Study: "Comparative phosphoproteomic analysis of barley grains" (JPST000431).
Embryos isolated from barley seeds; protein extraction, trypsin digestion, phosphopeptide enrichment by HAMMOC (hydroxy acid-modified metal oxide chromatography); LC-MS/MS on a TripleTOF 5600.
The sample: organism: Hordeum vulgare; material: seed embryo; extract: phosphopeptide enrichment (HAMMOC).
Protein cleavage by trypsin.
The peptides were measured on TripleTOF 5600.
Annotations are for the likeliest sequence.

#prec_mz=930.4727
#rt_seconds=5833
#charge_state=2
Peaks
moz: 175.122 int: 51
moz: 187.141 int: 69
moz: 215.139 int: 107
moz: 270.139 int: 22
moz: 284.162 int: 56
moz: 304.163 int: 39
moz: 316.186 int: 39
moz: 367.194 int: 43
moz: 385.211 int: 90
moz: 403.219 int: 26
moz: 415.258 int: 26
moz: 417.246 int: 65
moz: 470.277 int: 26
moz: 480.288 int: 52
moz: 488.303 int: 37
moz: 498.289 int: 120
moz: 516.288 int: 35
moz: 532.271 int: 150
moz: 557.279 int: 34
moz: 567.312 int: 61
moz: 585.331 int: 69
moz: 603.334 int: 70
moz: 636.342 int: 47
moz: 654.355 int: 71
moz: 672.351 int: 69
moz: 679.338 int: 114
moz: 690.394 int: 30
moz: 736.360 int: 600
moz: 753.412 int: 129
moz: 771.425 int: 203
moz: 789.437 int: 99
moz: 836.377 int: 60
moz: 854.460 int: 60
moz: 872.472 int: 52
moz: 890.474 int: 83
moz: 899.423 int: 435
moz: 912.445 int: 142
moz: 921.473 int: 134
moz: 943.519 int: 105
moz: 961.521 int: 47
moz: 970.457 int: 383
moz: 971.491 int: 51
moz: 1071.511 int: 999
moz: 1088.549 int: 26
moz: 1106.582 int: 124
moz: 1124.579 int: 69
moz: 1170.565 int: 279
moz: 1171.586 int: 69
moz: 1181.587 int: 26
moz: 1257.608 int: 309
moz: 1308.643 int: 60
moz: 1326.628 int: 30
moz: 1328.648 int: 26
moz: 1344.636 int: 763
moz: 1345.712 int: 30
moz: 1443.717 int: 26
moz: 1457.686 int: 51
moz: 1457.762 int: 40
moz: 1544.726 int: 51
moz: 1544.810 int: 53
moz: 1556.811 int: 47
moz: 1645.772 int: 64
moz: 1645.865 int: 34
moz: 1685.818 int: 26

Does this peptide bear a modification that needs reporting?
The answer is no.

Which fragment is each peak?
175.122 -> y1, 304.163 -> y2, 417.246 -> y3, 532.271 -> y4, 679.338 -> y5, 736.360 -> y6, 899.423 -> y7, 970.457 -> y8, 1071.511 -> y9, 1170.565 -> y10, 1257.608 -> y11, 1344.636 -> y12, 215.139 -> b2, 316.186 -> b3, 403.219 -> b4, 603.334 -> b6, 789.437 -> b8, 890.474 -> b9, 961.521 -> b10, 1124.579 -> b11, 1181.587 -> b12, 1328.648 -> b13, 1443.717 -> b14, 1685.818 -> b16, 1326.628 -> y12-H2O, 385.211 -> b4-H2O, 498.289 -> b5-H2O, 585.331 -> b6-H2O, 672.351 -> b7-H2O, 771.425 -> b8-H2O, 872.472 -> b9-H2O, 943.519 -> b10-H2O, 1106.582 -> b11-H2O, 187.141 -> a2, 921.473 -> p-H2O++, 415.258 -> internal LTSL

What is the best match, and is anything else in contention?
1. TLTSLSSVTAYGFDLER [0.99]

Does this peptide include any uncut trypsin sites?
It has none.

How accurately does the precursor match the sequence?
Computed m/z 930.4729, giving -0.2 ppm error.

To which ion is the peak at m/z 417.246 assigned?
The ion observed at m/z 417.246 is y3. It represents the last 3 residues (LER), charge 1+.